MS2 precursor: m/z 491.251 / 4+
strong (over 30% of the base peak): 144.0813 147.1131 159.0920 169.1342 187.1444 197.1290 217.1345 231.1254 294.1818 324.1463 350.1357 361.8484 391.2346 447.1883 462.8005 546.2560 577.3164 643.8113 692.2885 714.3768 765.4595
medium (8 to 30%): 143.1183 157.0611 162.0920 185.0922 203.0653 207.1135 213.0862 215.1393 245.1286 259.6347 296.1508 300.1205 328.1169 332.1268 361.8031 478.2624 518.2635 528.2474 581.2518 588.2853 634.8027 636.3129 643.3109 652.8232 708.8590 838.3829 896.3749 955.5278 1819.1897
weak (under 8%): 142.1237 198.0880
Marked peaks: 391.2346 -> y3, 546.2560 -> b5, 447.1883 -> b4, 350.1357 -> b3, 159.0920 -> immonium W, 147.1131 -> y1, 714.3768 -> y5, 294.1818 -> y2, 577.3164 -> y4, 588.2853 -> y9²⁺, 708.8590 -> y11²⁺, 300.1205 -> internal SDP, 332.1268 -> b3-H2O, 643.3109 -> y10-H2O²⁺, 518.2635 -> a5, 528.2474 -> b5-H2O, 207.1135 -> a2
Candidate sequences:
#1 FSDPVIQSDMKHWPFK [0.99]
Modified residues: none; Monoisotopic mass: 1960.9506 Da; Intensity explained: 34%; Bonds covered: 9 of 15; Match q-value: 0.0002; Protein: Heat shock cognate 70 kDa protein 2 (hspE-1, Q557E0); Protein positions: 76-91; Taxon: Dictyostelium discoideum; Residues whose order the peaks leave open: F1-D3, I6-Q7, S8-K11

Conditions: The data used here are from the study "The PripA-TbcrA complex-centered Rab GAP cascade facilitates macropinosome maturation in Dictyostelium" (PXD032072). In terms of species, the sample is from Dictyostelium discoideum. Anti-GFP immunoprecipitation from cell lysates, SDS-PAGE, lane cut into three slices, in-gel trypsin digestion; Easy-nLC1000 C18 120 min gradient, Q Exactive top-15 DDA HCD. Cleaved with trypsin. Recorded with HCD fragmentation (instrument: Q Exactive).